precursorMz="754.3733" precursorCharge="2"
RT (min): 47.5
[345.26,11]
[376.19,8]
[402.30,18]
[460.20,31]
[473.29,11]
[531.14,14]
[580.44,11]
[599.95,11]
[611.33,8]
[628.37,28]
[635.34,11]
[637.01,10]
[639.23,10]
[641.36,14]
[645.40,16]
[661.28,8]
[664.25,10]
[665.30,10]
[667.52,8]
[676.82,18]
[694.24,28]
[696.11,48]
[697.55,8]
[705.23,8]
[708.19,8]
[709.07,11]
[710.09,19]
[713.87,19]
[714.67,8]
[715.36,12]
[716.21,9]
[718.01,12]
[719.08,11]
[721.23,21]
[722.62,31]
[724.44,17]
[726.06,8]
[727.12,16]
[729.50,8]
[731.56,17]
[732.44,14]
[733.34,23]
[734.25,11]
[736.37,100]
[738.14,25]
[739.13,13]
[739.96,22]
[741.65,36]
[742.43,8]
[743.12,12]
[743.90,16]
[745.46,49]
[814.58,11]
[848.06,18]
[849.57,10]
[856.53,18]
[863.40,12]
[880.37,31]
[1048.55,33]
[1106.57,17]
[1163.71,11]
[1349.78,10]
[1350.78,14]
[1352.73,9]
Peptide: [TMT6plex]-DDAYWPEGK[Acetyl]R - 99%
Modified residues: a TMT 6/10/11-plex tag on the N-terminus and acetylation on K9; Calculated mass: 1506.7306 Da; Error: +1.0 ppm; Share of listed intensity explained: 26%; Cleavages seen: 5 of 9; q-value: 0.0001; Protein: Scaffold attachment factor B2 (SAFB2, Q14151); Location: 738-747; Neutral mass: 1506.732 Da; Stretches of unproven order: D1-D2, A3-Y4, P6-E7, G8-K9
Explained peaks: parent-H2O^2 (745.46), y8 (1048.55), b2 (460.20), b5 (880.37), y5 (628.37), b4 (694.24), y3 (402.30), b7 (1106.57), b3 or y4 (531.14), y2 or b1 (345.26), y6 (814.58), b9^2 (667.52), y5-NH3 (611.33)

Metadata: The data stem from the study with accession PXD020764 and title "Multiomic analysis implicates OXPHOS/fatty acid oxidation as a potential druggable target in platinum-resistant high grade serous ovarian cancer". Derived from Homo sapiens. Cell lysates digested, acetyl-lysine peptides enriched with an antibody, TMT-10plex labelled with a pooled bridge channel, analysed by LC-MS/MS on an Orbitrap Fusion. Experimental condition: material: cells; health: high grade serous ovarian cancer; extract: acetyl-lysine peptide enrichment (acetylome); multiplexed conditions: cell line pairs (platinum-sensitive and resistant), carboplatin 8 h, 24 h or vehicle, plus bridge channel. Cleaved with trypsin. How were the spectra acquired? On Orbitrap Fusion, using CID. Fragment masses are of low resolution, good to about 0.5 m/z.